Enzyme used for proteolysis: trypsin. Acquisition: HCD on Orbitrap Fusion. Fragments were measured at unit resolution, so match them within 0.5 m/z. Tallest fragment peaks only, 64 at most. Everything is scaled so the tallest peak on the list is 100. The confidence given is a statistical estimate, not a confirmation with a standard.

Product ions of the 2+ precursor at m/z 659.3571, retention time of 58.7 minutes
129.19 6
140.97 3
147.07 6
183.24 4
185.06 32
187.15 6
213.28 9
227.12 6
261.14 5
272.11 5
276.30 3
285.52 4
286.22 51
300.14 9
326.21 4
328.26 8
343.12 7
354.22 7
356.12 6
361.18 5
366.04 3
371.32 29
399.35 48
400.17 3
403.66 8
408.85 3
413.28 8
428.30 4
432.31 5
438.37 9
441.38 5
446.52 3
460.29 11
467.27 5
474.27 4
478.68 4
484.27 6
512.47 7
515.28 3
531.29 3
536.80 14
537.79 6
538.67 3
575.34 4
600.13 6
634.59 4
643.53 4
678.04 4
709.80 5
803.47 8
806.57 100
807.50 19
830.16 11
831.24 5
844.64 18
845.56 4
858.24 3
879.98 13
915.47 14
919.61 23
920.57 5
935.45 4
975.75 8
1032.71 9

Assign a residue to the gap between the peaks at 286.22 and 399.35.
Taking the difference yields 113.13, in agreement with leucine or isoleucine (L/I), residue mass 113.08.

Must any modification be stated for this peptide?
No, none to report.

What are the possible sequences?
ADVILPGAAYAEK
Confidence in the match: 0.99

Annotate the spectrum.
129.19 -> y1-H2O, 187.15 -> b2, 276.30 -> y2, 286.22 -> b3, 371.32 -> a4, 399.35 -> b4, 400.17 -> b4 M+1, 460.29 -> y9++, 512.47 -> b5, 806.57 -> y8, 807.50 -> y8 M+1, 919.61 -> y9, 920.57 -> y9 M+1, 1032.71 -> y10

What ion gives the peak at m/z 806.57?
What appears at m/z 806.57 is y8, namely the last 8 residues (PGAAYAEK), charge 1+.

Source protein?
NADH-quinone oxidoreductase (KEC54_06145, A0AAX3WHX7), residues 549 to 561 (not unique: other genes encoding it, 1).

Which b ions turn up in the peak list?
b2, b3, b4 and b5.